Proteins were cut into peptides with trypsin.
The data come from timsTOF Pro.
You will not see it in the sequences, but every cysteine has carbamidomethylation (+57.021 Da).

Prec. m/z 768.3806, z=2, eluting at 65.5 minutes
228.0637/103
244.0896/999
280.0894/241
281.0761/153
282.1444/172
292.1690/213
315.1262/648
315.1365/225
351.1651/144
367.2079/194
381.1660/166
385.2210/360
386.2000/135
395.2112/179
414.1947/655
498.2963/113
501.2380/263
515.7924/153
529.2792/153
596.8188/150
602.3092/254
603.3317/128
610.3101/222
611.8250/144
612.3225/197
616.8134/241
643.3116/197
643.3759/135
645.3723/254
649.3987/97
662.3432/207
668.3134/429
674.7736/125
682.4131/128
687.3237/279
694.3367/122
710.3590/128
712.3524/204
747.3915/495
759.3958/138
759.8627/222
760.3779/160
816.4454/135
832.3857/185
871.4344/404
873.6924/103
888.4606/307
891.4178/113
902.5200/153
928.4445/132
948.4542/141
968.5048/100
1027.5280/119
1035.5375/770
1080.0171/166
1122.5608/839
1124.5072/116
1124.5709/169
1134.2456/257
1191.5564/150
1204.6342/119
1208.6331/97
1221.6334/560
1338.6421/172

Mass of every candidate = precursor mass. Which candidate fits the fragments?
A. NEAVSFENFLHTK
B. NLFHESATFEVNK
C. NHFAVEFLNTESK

Answer: A
A count of matched b and y ions gives 11 for A, 0 for B and 0 for C.

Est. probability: 99%
Interpreted peaks: b(2) = 244.0896, b(3) = 315.1262, y(3)-H2O = 367.2079, y(3) = 385.2210, b(4) = 414.1947, y(4) = 498.2963, b(5) = 501.2380, y(10)-H2O^2 = 602.3092, y(5) = 645.3723, parent-NH3^2 = 759.8627, y(7)-NH3 = 871.4344, y(7) = 888.4606, y(8) = 1035.5375, y(9) = 1122.5608, y(10) = 1221.6334